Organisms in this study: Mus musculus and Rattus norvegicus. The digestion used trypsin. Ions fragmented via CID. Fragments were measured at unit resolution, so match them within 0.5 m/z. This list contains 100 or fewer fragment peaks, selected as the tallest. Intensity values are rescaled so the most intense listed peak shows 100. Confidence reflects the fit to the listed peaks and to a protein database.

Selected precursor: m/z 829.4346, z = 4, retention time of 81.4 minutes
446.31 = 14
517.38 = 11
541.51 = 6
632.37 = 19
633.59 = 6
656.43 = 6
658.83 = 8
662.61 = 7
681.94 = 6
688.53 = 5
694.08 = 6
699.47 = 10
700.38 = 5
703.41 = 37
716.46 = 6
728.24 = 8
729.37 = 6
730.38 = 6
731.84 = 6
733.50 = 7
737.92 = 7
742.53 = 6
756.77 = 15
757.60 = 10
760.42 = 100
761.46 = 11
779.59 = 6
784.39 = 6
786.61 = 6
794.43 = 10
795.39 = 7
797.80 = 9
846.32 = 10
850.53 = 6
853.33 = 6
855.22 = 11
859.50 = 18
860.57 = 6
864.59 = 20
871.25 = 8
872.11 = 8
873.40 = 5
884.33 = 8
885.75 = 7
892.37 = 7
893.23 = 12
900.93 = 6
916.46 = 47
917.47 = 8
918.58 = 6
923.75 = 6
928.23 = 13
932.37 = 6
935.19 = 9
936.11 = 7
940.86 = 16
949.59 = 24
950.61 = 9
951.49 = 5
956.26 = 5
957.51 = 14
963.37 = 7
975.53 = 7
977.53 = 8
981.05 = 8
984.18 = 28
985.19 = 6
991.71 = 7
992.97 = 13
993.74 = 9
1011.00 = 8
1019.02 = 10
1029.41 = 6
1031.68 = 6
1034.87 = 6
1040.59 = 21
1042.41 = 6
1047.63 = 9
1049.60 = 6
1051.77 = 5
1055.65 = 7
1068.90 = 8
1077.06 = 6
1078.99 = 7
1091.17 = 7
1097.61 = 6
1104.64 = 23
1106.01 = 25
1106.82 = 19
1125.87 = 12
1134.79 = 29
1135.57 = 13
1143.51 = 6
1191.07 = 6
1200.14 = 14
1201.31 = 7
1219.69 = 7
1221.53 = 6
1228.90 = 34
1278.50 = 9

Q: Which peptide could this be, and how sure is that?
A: LELFPVELEKDEDGLGISIIGMGVGADAGLEK - 99%

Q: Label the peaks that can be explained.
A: 446.31: y4 | 517.38: y5 | 632.37: y6 | 699.47: b6 | 700.38: b6 M+1 | 703.41: y7 | 760.42: y8 | 761.46: y8 M+1 | 794.43: y17++ | 859.50: y9 | 860.57: y9 M+1 | 864.59: b15++ | 893.23: b16++ | 916.46: y10 | 917.47: y10 M+1 | 949.59: b17++ | 984.18: b18-H2O++ | 1040.59: b19-H2O++ | 1047.63: y11 | 1049.60: b19++ | 1104.64: y12 | 1106.01: b20++ | 1125.87: b21-H2O++ | 1134.79: b21++ | 1200.14: b22++ | 1228.90: b23++ | 1278.50: b24++

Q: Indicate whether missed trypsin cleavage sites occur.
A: Yes, 1: after K10.

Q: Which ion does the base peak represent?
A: Peak at m/z 760.42, assigned y8: the last 8 residues (GADAGLEK), charge 1+.

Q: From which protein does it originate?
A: Neurabin-1 (Ppp1r9a, O35867, Rattus norvegicus), residues 501 to 532; number of other genes with the same peptide: 1.